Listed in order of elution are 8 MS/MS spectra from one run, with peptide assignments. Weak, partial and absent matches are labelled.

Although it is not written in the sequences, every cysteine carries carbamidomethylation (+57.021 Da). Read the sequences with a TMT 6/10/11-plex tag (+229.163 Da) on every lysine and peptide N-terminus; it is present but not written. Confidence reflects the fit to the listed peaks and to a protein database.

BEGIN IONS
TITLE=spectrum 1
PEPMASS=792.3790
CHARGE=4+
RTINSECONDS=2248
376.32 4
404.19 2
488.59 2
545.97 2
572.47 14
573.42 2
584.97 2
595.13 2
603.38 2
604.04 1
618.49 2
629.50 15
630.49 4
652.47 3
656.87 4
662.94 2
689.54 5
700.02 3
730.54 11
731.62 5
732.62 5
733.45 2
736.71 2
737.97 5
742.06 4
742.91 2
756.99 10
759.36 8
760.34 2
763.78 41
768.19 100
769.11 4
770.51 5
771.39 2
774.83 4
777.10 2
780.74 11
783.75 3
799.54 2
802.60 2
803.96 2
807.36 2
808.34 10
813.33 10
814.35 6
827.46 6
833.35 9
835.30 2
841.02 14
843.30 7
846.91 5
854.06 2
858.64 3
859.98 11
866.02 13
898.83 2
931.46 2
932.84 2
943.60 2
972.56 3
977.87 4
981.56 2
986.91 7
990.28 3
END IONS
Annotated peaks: -
Proposed sequence: not identified

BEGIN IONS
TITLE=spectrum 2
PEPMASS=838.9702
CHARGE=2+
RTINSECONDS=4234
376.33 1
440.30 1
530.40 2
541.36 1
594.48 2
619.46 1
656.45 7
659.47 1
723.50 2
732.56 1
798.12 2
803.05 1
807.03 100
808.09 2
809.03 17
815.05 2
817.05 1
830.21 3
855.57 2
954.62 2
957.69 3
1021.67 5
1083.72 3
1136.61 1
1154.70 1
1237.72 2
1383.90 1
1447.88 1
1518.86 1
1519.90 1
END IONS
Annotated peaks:
376.33 → y1
594.48 → y3
723.50 → y4
1021.67 → y7
656.45 → b4
855.57 → b6
954.62 → b7
1083.72 → b8
1154.70 → b9
830.21 → precursor-H2O++
Proposed sequence: PLTDAQVEAM(+15.99)K
Match confidence: high

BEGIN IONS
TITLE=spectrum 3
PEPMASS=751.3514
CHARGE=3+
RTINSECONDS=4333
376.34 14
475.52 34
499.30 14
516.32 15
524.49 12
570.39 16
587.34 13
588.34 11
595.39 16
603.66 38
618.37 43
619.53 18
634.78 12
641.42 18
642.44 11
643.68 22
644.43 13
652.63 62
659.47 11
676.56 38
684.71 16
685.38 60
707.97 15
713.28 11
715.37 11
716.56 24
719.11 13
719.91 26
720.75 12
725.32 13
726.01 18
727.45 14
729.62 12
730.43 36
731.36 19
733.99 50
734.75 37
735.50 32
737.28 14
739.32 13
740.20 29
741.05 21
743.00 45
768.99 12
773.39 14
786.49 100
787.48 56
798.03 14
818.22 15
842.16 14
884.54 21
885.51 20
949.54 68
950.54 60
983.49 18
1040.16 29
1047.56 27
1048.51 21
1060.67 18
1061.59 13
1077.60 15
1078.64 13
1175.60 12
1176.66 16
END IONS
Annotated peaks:
516.32 → y4
587.34 → y5
773.39 → y7
884.54 → y8
1047.56 → y9
524.49 → y9++
1175.60 → y10
652.63 → y11++
733.99 → y12++
818.22 → y14++
618.37 → b4
715.37 → b5
786.49 → b6
949.54 → b7
1077.60 → b8
603.66 → b9++
798.03 → b12++
499.30 → y4-NH3
570.39 → y5-NH3
641.42 → y6-NH3
619.53 → b4 isotope
787.48 → b6 isotope
1048.51 → y9 isotope
1078.64 → b8 isotope
Proposed sequence: GESDPAYQQYQ(-17.03)DAANNLR
Match confidence: low
Close rivals: GESDPAYQQYQDAAN(-17.03)NLR - very low; GESDPAYQQYQDAANN(-17.03)LR - very low
Localization is not certain.

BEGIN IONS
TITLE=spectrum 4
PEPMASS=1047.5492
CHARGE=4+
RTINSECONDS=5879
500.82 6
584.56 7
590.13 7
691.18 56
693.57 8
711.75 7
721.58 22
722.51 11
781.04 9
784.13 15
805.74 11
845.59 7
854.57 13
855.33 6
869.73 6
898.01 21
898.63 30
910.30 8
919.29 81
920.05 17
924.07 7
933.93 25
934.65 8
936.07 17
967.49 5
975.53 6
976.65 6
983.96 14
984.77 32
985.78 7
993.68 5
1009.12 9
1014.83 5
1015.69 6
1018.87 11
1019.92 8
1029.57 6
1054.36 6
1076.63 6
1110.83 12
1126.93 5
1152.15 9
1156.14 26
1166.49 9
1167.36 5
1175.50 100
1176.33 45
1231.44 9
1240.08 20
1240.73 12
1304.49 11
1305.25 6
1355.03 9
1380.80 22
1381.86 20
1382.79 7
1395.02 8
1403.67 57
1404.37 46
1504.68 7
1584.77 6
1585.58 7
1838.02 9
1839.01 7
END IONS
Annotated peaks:
898.63 → y13++
984.77 → y15++
1076.63 → y17++
1175.50 → y19++
1240.08 → y20++
1403.67 → y23++
1584.77 → y26++
1156.14 → y29+++
584.56 → b3
721.58 → b4
1018.87 → b7
590.13 → b8++
1380.80 → b10
691.18 → b10++
854.57 → b13++
919.29 → b14++
967.49 → b15++
1231.44 → y20-H2O++
1395.02 → y23-H2O++
1009.12 → b16-H2O++
693.57 → a4
722.51 → b4 isotope
1019.92 → b7 isotope
1381.86 → b10 isotope
Proposed sequence: LLQHPSICSDPTEEPTALTAGQSTSETQ(+0.98)EGGKK via the M+1 peak
Match confidence: low
Close rivals: LLQHPSICSDPTEEPTALTAGQSTSETQEGGKK via the M+2 peak - very low; LLQHPSICSDPTEEPTALTAGQ(+0.98)STSETQEGGKK via the M+1 peak - very low
Deamidation and a 13C precursor both add about 1 Da.

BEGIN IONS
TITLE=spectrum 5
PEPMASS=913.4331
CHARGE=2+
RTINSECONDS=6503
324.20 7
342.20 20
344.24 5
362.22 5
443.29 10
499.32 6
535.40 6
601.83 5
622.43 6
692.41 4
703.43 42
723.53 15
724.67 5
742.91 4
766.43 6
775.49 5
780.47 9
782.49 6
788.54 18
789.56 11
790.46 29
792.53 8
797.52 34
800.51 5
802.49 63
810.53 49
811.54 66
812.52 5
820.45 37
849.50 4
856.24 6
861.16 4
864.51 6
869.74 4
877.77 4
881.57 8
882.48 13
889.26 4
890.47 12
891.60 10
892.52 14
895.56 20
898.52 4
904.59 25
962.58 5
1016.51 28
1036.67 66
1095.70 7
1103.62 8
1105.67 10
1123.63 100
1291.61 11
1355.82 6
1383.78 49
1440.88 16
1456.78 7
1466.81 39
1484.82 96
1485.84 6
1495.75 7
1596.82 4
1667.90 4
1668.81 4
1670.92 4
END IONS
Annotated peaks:
342.20 → y2
443.29 → y3
703.43 → y5
790.46 → y6
1016.51 → y8
1103.62 → y9
1291.61 → y11
1495.75 → y13
535.40 → b3
622.43 → b4
723.53 → b5
810.53 → b6
1036.67 → b8
1123.63 → b9
1383.78 → b11
1484.82 → b12
811.54 → b13++
324.20 → y2-H2O
792.53 → b6-H2O
1105.67 → b9-H2O
1466.81 → b12-H2O
782.49 → a6
1095.70 → a9
1355.82 → a11
1456.78 → a12
904.59 → precursor-H2O++
724.67 → b5 isotope
1485.84 → b12 isotope
Proposed sequence: TGFSTSPESPYTHW
Match confidence: high

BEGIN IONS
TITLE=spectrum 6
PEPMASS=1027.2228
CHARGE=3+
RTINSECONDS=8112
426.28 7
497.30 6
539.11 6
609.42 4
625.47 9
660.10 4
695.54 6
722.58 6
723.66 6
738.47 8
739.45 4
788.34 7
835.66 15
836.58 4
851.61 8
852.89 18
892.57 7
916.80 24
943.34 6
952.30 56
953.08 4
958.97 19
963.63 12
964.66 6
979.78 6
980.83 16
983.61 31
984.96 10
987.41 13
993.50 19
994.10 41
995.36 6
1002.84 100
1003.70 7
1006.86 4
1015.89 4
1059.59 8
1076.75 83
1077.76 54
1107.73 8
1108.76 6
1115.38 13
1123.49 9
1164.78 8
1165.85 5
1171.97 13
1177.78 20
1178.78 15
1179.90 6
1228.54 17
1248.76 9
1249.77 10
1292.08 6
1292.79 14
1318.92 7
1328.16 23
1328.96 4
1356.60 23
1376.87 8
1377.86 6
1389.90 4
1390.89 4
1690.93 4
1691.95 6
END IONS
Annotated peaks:
497.30 → y5
625.47 → y6
738.47 → y7
851.61 → y8
979.78 → y10
1076.75 → y11
539.11 → y11++
1177.78 → y12
1248.76 → y13
1376.87 → y14
1690.93 → y17
958.97 → y20++
987.41 → y21++
1123.49 → y25++
609.42 → b3
722.58 → b4
835.66 → b5
892.57 → b6
963.63 → b7
1107.73 → b9
1164.78 → b10
660.10 → b12++
1389.90 → b13
695.54 → b13++
852.89 → b16++
916.80 → b17++
952.30 → b18++
1002.84 → b19++
1115.38 → b22++
1171.97 → b23++
1228.54 → b24++
1328.16 → b26++
1356.60 → b27++
739.45 → y7 isotope
836.58 → b5 isotope
964.66 → b7 isotope
1077.76 → y11 isotope
1108.76 → b9 isotope
1165.85 → b10 isotope
1178.78 → y12 isotope
1377.86 → y14 isotope
1390.89 → b13 isotope
Proposed sequence: HELLLGAGSGPGAGQ(+0.98)QQATPGALLQAGPPR
Match confidence: low
Close rivals: HELLLGAGSGPGAGQQ(+0.98)QATPGALLQAGPPR - very low; HELLLGAGSGPGAGQQQ(+0.98)ATPGALLQAGPPR - very low
Localization is not certain.

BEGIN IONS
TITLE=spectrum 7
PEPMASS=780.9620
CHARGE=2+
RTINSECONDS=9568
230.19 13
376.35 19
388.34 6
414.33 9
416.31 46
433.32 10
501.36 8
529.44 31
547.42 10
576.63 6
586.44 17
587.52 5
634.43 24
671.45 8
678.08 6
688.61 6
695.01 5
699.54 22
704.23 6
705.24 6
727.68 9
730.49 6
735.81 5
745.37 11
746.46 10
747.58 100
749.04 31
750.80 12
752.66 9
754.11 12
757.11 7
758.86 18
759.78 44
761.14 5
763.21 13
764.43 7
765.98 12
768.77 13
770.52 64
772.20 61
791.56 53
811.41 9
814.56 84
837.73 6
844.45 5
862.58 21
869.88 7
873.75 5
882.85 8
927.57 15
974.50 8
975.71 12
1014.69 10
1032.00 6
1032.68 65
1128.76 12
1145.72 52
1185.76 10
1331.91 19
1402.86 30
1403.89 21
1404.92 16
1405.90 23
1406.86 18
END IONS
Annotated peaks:
376.35 → y1
433.32 → y2
547.42 → y3
634.43 → y4
747.58 → y5
862.58 → y6
975.71 → y7
1032.68 → y8
1145.72 → y9
416.31 → b1
529.44 → b2
586.44 → b3
699.54 → b4
814.56 → b5
927.57 → b6
1014.69 → b7
1185.76 → b9
730.49 → y5-NH3
844.45 → y6-H2O
388.34 → a1
501.36 → a2
671.45 → a4
1128.76 → b8 or y9-NH3
772.20 → precursor-H2O++
587.52 → b3 isotope
Proposed sequence: WIGLDLSNGK
Match confidence: high

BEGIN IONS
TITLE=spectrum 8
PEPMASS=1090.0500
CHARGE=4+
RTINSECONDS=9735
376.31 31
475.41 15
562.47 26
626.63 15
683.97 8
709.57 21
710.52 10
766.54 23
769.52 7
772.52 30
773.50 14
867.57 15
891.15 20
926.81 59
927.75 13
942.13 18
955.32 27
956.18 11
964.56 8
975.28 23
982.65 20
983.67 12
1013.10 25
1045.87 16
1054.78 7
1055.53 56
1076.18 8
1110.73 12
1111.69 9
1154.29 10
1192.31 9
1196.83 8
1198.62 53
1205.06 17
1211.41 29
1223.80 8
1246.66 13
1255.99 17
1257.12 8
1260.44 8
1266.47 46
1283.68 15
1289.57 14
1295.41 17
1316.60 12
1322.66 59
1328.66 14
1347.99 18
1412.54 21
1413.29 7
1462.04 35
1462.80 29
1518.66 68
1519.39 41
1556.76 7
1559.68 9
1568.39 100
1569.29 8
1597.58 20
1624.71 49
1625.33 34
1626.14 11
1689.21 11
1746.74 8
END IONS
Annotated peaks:
376.31 → y1
475.41 → y2
562.47 → y3
709.57 → y4
766.54 → y5
867.57 → y6
982.65 → y7
1110.73 → y8
1223.80 → y9
1322.66 → y10
1289.57 → y23++
772.52 → b6
626.63 → b10++
683.97 → b11++
891.15 → b15++
926.81 → b16++
955.32 → b17++
1154.29 → b21++
1205.06 → b22++
1283.68 → b24++
1347.99 → b25++
1412.54 → b26++
1462.04 → b27++
1518.66 → b28++
1624.71 → b30++
964.56 → y7-H2O
710.52 → y4 isotope
773.50 → b6 isotope
983.67 → y7 isotope
1111.69 → y8 isotope
Proposed sequence: EAAAAEPPREN(+0.98)GLDEAGPGDETTGQEVIVIQDTGFSVK
Match confidence: fairly high

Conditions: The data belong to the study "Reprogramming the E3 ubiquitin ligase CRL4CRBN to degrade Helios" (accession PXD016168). The sample originates from Homo sapiens. Conditions of this sample: run type: fraction series; strain: Jurkat; material: cells; health: T-cell acute lymphoblastic leukemia cell line; time: 4 hours; tmt channels: vehicle (DMSO) x3, ALV1 1 µM, ALV2 1 µM; fraction: 18. Protease used: trypsin. MS/MS on Orbitrap Fusion Lumos, fragmentation by CID. Fragment tolerance: 0.5 m/z.